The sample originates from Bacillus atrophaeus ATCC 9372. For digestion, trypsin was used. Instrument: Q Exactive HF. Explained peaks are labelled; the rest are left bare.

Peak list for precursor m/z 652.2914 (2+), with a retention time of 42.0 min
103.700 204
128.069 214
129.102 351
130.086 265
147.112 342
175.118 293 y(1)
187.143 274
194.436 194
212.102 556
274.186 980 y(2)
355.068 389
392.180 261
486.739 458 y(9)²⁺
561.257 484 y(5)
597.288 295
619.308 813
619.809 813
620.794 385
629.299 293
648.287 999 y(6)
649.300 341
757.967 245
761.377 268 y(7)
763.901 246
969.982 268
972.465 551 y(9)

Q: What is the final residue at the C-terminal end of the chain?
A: Arginine, written R.

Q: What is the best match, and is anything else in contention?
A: ESDPNLSGDDVR, near certain, 99%